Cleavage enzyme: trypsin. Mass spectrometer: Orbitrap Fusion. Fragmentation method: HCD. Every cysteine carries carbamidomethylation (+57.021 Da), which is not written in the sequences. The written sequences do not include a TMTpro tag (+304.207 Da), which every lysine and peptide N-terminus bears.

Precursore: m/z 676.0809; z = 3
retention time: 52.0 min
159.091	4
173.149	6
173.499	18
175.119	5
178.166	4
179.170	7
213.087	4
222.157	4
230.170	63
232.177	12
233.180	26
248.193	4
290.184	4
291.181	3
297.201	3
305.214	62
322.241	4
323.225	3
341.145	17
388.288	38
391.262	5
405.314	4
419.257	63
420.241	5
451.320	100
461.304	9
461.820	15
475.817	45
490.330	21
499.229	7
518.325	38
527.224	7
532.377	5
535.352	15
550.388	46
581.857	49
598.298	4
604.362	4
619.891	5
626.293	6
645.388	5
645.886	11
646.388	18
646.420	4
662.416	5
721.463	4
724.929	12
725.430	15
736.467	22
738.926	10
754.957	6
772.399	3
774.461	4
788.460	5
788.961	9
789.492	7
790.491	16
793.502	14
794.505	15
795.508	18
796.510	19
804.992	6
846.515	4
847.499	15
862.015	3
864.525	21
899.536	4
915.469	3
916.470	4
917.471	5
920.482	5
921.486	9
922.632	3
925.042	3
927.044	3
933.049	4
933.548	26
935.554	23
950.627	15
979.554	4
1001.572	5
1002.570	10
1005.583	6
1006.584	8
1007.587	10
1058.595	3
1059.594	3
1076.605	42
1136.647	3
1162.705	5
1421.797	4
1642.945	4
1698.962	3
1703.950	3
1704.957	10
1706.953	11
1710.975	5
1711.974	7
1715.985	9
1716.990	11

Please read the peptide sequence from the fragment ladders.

A precursor at m/z 676.0809 with charge 3+ means a neutral mass of 2025.221 Da.

For the y series, read from the C-terminus and start from water plus a proton (19.018):
y1 451.320: +432.302 = K(+304.21)
y2 550.388: +99.068 = V
y3 736.467: +186.079 = W
y4 864.525: +128.058 = Q
y5 979.554: +115.029 = D
y6 1076.605: +97.051 = P
Intact peptide (MH+) less the final y ion: 949.62 = a gap (residues unknown)

b ions, from the N-terminus, starting at a proton (1.007):
b1 419.257: +418.250 = N with the terminal +304.21
b2 518.325: +99.068 = V
b3 950.627: +432.302 = K(+304.21)
b5 1162.705: +212.078 = a gap that could be D + P

The matching sequence is NVKPDQWVK, which has a calculated mass of 2025.219 Da.

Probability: 0.99
Annotation: 159.091: imm W | 213.087: int(PD) | 305.214: whole tag | 341.145: int(PDQ) | 391.262: a1 | 419.257: b1 | 451.320: y1 | 475.817: b3(2+) | 490.330: a2 | 518.325: b2 | 527.224: int(PDQW) | 532.377: y2-H2O | 550.388: y2 | 581.857: b5(2+) | 626.293: int(PDQWV) | 645.388: int(KPD) | 645.886: b6(2+) | 646.388: b6(2+) isotope | 736.467: y3 | 738.926: b7(2+) | 754.957: y7(2+) | 788.460: b8(2+) | 846.515: y4-H2O | 847.499: y4-NH3 | 864.525: y4 | 922.632: a3 | 950.627: b3 | 979.554: y5 | 1058.595: y6-H2O | 1059.594: y6-H2O isotope | 1076.605: y6 | 1162.705: b5